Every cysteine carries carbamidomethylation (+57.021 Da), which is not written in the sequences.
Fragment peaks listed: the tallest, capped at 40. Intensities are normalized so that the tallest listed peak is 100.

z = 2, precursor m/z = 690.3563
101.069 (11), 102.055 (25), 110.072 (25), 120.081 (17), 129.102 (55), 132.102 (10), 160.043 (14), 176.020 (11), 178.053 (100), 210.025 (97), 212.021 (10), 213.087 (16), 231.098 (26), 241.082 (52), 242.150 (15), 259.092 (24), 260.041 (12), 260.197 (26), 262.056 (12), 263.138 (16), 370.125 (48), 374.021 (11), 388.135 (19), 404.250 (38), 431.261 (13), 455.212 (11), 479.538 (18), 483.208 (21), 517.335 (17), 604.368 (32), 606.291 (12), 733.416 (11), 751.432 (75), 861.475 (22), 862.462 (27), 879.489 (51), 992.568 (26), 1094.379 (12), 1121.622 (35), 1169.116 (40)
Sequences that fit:
1. EEELQFSLGSKI (confident)
Formula: C61H98N14O22
Monoisotopic mass: 1378.6980 Da
Precursor error: +0.0 ppm
Matched intensity: 56%
Cleavages seen: 9 of 11
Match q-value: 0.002
Observed mass: 1378.698 Da
Assigned peaks: y(7) 751.432 | b(2)-H2O 241.082 | y(8) 879.489 | b(3)-H2O 370.125 | y(4) 404.250 | y(10) 1121.622 | y(6) 604.368 | y(8)-NH3 862.462 | y(9) 992.568 | a(2) 231.098 | y(2) 260.197 | a(1) 102.055 | b(2) 259.092 | y(8)-H2O 861.475 | b(4)-H2O 483.208 | b(3) 388.135 | y(5) 517.335 | F immonium 120.081 | int(LQ) 242.150 | y(7)-H2O 733.416 | Q immonium 101.069 | y(1) 132.102

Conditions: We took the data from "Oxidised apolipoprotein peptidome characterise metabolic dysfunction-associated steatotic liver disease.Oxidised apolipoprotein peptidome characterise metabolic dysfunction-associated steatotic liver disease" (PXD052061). The biological source of the sample is Homo sapiens. Sample details: material: serum. No digest: the peptides were measured without adding a protease. The experiment used Q Exactive as its mass spectrometer.